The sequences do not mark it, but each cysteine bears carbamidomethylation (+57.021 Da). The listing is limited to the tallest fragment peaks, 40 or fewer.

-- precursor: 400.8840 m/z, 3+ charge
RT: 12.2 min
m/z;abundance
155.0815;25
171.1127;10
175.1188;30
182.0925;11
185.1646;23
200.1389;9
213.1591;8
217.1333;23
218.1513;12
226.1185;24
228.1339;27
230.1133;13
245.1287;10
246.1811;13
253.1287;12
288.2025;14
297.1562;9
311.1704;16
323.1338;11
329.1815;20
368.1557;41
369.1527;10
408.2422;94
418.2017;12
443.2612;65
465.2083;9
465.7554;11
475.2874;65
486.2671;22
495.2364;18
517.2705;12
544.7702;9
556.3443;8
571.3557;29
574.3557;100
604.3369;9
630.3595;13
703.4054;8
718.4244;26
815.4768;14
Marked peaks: y2 at 218.1513; y4 at 443.2612; y5 at 571.3557; y6 at 718.4244; y7 at 815.4768; y7²⁺ at 408.2422; y8²⁺ at 465.7554; y2-H2O at 200.1389; y3-NH3 at 329.1815; b2-H2O at 182.0925; b3-H2O at 253.1287; b4-H2O at 368.1557; b5-H2O at 465.2083; int. PQA at 297.1562
First choice: QAADPFKPQAK
ID confidence: secure, 99%
Also possible: nothing close
PTMs: none
Elemental formula: C54H85N15O16
Cleavages seen: 6 of 10
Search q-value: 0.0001
Measured neutral mass: 1199.630 Da

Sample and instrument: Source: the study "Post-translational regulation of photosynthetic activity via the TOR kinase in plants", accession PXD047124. Sample from Nicotiana benthamiana. Sample details: material: leaf; treatment: biotin labelling; extract: streptavidin enrichment of biotinylated proteins. Proteins were subjected to digestion with trypsin. How were the spectra acquired? On Q Exactive, using HCD.